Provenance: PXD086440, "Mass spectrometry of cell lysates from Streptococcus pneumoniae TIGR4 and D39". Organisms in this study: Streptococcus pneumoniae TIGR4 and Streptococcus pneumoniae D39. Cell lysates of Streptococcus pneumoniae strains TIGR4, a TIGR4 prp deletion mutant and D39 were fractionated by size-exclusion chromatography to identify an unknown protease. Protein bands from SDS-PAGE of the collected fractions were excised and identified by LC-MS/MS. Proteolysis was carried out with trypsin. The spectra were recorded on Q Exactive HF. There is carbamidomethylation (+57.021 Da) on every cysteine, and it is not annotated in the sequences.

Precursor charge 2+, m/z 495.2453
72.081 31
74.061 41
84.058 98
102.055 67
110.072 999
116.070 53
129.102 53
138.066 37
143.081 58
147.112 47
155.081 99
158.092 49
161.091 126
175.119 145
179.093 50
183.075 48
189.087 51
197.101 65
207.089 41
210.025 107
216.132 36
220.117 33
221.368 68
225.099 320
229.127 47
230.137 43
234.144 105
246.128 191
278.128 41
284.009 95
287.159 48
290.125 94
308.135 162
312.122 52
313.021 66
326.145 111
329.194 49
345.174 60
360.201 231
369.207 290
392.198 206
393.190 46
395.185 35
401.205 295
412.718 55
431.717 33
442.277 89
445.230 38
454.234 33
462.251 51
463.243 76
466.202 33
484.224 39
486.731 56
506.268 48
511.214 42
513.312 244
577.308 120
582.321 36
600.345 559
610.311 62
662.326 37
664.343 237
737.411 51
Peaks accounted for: y1 at 175.12 | y3 at 393.19 | y4 at 506.27 | y5 at 577.31 | y6 at 664.34 | y7++ at 401.21 | b2 at 189.09 | b3 at 326.15 | b4++ at 207.09 | b5 at 484.22 | y1-NH3 at 158.09 | y2-NH3 at 229.13 | y3-CH4SO at 329.19 | y4-CH4SO at 442.28 | y5-CH4SO at 513.31 | y6-CH4SO at 600.35 | y7-CH4SO++ at 369.21 | y7-H2O++ at 392.20 | b3-H2O at 308.14 | b5-H2O at 466.20 | a1 at 74.06 | a2 at 161.09 | p-CH4SO++ at 463.24 | p-NH3++ at 486.73 | int(SH-CO) at 197.10 | int(SH) at 225.10 | immonium H at 110.07
Possible identities:
1. TSHSAIM(ox)AR, 0.99
Molecular formula: C39H68N14O14S | Share of listed intensity explained: 66% | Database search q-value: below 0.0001 | Source protein: Phosphoenolpyruvate-protein phosphotransferase (ptsI, A0A0H2ZMY1) | Position in protein: 189-197 | Species: Streptococcus pneumoniae | Neutral mass: 988.476 Da | Residues whose order the peaks leave open: T1-S2, M7-A8